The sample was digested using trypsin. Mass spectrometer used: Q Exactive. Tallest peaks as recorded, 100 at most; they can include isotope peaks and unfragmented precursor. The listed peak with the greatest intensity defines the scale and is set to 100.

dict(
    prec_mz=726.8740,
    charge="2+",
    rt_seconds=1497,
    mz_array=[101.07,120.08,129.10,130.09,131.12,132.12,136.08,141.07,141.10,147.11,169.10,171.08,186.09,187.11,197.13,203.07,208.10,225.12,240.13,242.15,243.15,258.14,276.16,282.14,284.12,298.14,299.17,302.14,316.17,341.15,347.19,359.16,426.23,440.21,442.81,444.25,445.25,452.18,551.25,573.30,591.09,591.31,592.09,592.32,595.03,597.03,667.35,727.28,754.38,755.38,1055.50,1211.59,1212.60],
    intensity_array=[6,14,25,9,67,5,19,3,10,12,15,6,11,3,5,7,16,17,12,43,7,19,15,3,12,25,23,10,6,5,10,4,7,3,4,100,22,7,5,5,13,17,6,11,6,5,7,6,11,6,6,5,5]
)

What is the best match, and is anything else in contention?
LQGVDSVYFPAEK
Conf.: confident

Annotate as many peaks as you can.
444.25: y4, 242.15: b2, 298.14: PAE internal, 129.10: y1-H2O, 299.17: b3, 445.25: y4 M+1, 258.14: y2-H2O, 136.08: imm Y, 225.12: b2-NH3, 591.31: y5, 169.10: PA internal, 276.16: y2, 120.08: imm F, 147.11: y1, 284.12: VDS-H2O internal, 754.38: y6, 186.09: QG internal, 592.32: y5 M+1, 347.19: y3, 141.10: PA-CO internal, 302.14: VDS internal, 130.09: y1-NH3, 426.23: y4-H2O, 243.15: b2 M+1, 203.07: DS internal, 101.07: imm Q, 1055.50: y9, 755.38: y6 M+1, 316.17: FPA internal, 1211.59: y11, 1212.60: y11 M+1, 573.30: y5-H2O, 359.16: GVDS internal, 282.14: b3-NH3, 187.11: SV internal